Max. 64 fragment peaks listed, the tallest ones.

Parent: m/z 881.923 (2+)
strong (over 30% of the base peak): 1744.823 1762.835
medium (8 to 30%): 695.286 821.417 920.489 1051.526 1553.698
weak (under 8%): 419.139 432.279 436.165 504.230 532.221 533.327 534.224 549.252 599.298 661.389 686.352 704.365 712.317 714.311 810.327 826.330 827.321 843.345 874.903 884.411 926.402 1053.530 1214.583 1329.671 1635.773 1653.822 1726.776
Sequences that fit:
- QC(cam)FLYMVC(cam)QTAK(hib)K (0.85)
- none of these (0.15)
Modifications: carbamidomethylation on C2, carbamidomethylation on C8 and hydroxyisobutyrylation on K12; Molecular formula: C77H123N19O22S3; Calculated monoisotopic mass: 1761.8252 Da; Intensity explained: 66%; Backbone bonds with an ion: 8 of 12; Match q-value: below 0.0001; Source protein: Glycine N-acyltransferase-like protein Keg1 (Keg1, Q9DCY0); Residues: 129-141; Taxon: Mus musculus; Neutral mass: 1761.831 Da
Identified fragments:
m/z 419.139: b(3)-NH3
m/z 432.279: y(3)
m/z 436.165: b(3)
m/z 532.221: b(4)-NH3
m/z 533.327: y(4)
m/z 549.252: b(4)
m/z 661.389: y(5)
m/z 695.286: b(5)-NH3
m/z 712.317: b(5)
m/z 821.417: y(6)
m/z 826.330: b(6)-NH3
m/z 843.345: b(6)
m/z 920.489: y(7)
m/z 1051.526: y(8)
m/z 1214.583: y(9)
m/z 1762.835: p

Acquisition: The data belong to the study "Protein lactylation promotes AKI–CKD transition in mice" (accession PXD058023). Sample source (organism): Mus musculus. Experimental condition: material: kidney. Proteins were cut into peptides with trypsin. Mass spectrometer used: timsTOF Pro. The peak lists were processed by MaxQuant, which moves fragments of known charge to their 1+ m/z.